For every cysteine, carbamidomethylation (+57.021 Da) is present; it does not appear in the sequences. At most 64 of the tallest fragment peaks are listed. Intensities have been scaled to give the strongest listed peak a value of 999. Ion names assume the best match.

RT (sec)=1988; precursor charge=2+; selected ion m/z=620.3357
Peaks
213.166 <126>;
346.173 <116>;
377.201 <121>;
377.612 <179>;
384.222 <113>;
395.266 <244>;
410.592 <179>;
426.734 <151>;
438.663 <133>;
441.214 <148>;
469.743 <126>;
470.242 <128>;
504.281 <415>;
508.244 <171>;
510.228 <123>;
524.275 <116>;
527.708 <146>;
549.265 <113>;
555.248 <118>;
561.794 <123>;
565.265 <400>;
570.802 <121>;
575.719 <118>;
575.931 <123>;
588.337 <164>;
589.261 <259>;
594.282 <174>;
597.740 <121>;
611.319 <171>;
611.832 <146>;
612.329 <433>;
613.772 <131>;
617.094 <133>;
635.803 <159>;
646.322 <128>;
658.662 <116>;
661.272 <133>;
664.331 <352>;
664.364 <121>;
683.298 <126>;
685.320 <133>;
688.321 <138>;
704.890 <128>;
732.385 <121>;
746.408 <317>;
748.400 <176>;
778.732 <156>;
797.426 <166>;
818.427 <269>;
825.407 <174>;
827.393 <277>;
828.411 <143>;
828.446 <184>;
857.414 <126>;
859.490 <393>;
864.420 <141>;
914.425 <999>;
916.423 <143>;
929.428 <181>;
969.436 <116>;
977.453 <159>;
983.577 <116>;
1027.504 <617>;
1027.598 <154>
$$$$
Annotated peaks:
y(3) +ETK 377.201
y(4) +M 508.244
y(5) +G 565.265
y(6) +V 664.331
y(7) +Y 827.393
y(8) +S 914.425
y(9) +I 1027.504
y(6)-H2O 646.322
b(4)-H2O 395.266
Sequence: LVISYVGMETK, probability 99%
Modified residues: none
Mass error: -1.0 ppm
Share of listed intensity explained: 27%
Observed mass: 1238.657 Da
Order not shown by the fragments: L1-V2, E9-K11

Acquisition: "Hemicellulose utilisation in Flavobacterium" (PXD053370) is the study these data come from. The sample was sourced from Flavobacterium sp. F52. The sample: material: whole cells; medium: minimal A medium with glucose. Digestion: trypsin. Measured on Orbitrap Fusion.